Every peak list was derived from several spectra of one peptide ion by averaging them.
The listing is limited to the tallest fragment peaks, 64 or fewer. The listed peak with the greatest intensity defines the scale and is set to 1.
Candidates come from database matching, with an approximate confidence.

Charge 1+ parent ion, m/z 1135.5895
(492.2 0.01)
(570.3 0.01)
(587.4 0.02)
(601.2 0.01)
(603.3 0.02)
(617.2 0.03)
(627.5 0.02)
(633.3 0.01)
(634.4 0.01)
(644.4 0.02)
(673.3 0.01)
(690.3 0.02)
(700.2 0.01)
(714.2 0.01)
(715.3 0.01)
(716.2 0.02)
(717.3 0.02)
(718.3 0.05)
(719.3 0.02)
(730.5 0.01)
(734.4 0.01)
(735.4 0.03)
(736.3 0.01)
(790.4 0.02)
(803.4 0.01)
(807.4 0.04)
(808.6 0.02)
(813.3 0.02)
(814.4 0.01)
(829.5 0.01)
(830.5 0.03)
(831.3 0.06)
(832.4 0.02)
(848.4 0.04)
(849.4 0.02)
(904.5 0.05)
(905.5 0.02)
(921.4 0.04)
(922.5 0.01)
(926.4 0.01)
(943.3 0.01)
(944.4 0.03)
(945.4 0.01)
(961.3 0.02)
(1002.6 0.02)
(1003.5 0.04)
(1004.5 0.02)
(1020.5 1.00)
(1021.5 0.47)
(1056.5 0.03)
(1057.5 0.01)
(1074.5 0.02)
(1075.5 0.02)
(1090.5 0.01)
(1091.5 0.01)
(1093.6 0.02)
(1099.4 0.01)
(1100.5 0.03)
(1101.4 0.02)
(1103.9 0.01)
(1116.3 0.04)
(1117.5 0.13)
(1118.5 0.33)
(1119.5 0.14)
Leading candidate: DVNYGWLIR - 0.99
PTMs: none
Chemical formula: C53H78N14O14
Calculated mass: 1134.5822 Da
Matched intensity: 61%
Bonds covered: 3 of 8
Organism: Rattus norvegicus
Marked peaks:
(492.2 0.01) = ?
(570.3 0.01) = ?
(587.4 0.02) = ?
(601.2 0.01) = ?
(603.3 0.02) = ?
(617.2 0.03) = ?
(627.5 0.02) = ?
(633.3 0.01) = ?
(634.4 0.01) = ?
(644.4 0.02) = y5
(673.3 0.01) = ?
(690.3 0.02) = ?
(700.2 0.01) = ?
(714.2 0.01) = ?
(715.3 0.01) = ?
(716.2 0.02) = ?
(717.3 0.02) = ?
(718.3 0.05) = ?
(719.3 0.02) = ?
(730.5 0.01) = ?
(734.4 0.01) = ?
(735.4 0.03) = ?
(736.3 0.01) = ?
(790.4 0.02) = ?
(803.4 0.01) = ?
(807.4 0.04) = y6
(808.6 0.02) = y6 13C
(813.3 0.02) = ?
(814.4 0.01) = ?
(829.5 0.01) = ?
(830.5 0.03) = ?
(831.3 0.06) = ?
(832.4 0.02) = ?
(848.4 0.04) = ?
(849.4 0.02) = ?
(904.5 0.05) = ?
(905.5 0.02) = ?
(921.4 0.04) = ?
(922.5 0.01) = ?
(926.4 0.01) = ?
(943.3 0.01) = ?
(944.4 0.03) = ?
(945.4 0.01) = ?
(961.3 0.02) = ?
(1002.6 0.02) = ?
(1003.5 0.04) = ?
(1004.5 0.02) = ?
(1020.5 1.00) = y8
(1021.5 0.47) = y8 13C
(1056.5 0.03) = ?
(1057.5 0.01) = ?
(1074.5 0.02) = ?
(1075.5 0.02) = ?
(1090.5 0.01) = ?
(1091.5 0.01) = ?
(1093.6 0.02) = ?
(1099.4 0.01) = ?
(1100.5 0.03) = ?
(1101.4 0.02) = ?
(1103.9 0.01) = ?
(1116.3 0.04) = ?
(1117.5 0.13) = p-H2O
(1118.5 0.33) = p-NH3
(1119.5 0.14) = ?

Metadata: Biological source: Rattus norvegicus. Which fragmentation method? CID. Expect fragment mass errors of up to 0.5 m/z.